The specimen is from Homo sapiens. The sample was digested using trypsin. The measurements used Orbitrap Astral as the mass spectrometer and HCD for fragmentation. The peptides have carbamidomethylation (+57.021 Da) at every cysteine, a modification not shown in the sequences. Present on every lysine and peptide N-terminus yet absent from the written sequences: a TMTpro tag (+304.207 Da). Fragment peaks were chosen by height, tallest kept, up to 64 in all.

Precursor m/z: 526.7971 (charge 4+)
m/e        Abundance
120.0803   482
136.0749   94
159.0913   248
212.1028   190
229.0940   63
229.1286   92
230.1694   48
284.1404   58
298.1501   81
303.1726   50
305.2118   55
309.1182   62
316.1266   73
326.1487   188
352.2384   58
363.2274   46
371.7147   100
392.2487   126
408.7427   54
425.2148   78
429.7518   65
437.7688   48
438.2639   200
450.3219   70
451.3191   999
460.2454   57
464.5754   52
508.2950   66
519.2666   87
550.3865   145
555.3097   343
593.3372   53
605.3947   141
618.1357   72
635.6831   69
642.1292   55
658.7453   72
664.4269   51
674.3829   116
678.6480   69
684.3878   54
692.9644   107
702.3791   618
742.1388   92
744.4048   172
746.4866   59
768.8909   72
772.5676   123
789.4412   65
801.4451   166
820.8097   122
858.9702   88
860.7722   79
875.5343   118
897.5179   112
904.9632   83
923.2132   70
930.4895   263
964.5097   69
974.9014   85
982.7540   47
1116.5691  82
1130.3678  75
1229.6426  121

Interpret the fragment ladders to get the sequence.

The 4+ precursor ion, m/z 526.7971, has neutral mass 2103.159 Da.

y ladder, read from the C-terminal end, beginning with water plus a proton (19.018):
y1 451.3191: +432.3013 = K(+304.21)
y2 550.3865: +99.0674 = V
y3 664.4269: +114.0404 = N
y5 875.5343: +211.1074 = possibly N + P
How far from the last y ion to MH+? 1228.63 = an unassigned stretch

b series read N-terminus first; origin at a proton (1.007):
b1 392.2487: +391.2414 = S with the terminal +304.21
b2 555.3097: +163.0610 = Y
b3 702.3791: +147.0694 = F
b4 801.4451: +99.0660 = V
b5 930.4895: +129.0444 = E
b6 1116.5691: +186.0796 = W
b7 1229.6426: +113.0735 = L/I

Combined: SYFVEWL{211.1074}NVK. These steps give only the mass of each gap. Each L may be isoleucine.

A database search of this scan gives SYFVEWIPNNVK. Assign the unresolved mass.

Gap 211.1074 -> PN (211.096)
Total: 2103.165 Da calculated, 2103.159 Da from the precursor.

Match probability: 99%
Peaks accounted for: y1 at 451.3191, b3 at 702.3791, Imm-F at 120.0803, b2 at 555.3097, b5 at 930.4895, Imm-W at 159.0913, y5++ at 438.2639, int PN at 212.1028, b4 at 801.4451, y2 at 550.3865, b1 at 392.2487, b7 at 1229.6426, y5 at 875.5343, a3 at 674.3829, Imm-Y at 136.0749, b6 at 1116.5691, int PNNV at 425.2148, int EW at 316.1266, y5-NH3++ at 429.7518, int NN at 229.0940, intact tag at 305.2118, y3 at 664.4269